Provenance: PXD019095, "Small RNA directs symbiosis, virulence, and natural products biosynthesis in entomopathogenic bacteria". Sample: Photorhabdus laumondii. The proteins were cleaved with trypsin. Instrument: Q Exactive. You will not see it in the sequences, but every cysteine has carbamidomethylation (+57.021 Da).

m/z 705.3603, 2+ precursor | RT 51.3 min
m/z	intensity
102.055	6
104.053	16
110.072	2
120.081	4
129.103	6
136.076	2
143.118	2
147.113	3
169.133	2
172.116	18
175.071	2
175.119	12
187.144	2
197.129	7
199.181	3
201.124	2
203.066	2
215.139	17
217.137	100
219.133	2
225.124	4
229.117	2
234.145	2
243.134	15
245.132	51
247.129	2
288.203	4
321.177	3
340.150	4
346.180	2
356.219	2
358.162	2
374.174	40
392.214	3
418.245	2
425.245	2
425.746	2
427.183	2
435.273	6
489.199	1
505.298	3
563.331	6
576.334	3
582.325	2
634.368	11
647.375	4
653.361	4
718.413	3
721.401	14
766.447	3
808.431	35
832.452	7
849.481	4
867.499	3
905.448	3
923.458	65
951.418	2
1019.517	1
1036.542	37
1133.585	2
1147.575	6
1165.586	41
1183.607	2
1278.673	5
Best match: MLEIDSSAQFLR [99%]
Chemical formula: C61H100N16O20S; Theoretical neutral mass: 1408.7021 Da; Mass error: +2.8 ppm; Intensity explained: 83%; Protein match: Aldehyde dehydrogenase family protein (GPY51_15610, A0A6L9JTV6); Protein positions: 115-126; Measured neutral mass: 1408.706 Da
Peak annotations:
mz,ion
102.055,imm. E
104.053,imm. M
120.081,imm. F
175.071,int(SS)
175.119,y1
201.124,int(ID-CO)
203.066,int(DS)
215.139,int(LE-CO)
217.137,a2
225.124,int(LE-H2O)
229.117,int(ID)
243.134,int(LE)
245.132,b2
288.203,y2
340.150,int(EID-H2O)
346.180,a3
356.219,int(LEI)
358.162,int(EID)
374.174,b3
418.245,y3-NH3
435.273,y3
563.331,y4
634.368,y5
721.401,y6
808.431,y7
905.448,y8-H2O
923.458,y8
1019.517,y9-NH3
1036.542,y9
1147.575,y10-H2O
1165.586,y10
1278.673,y11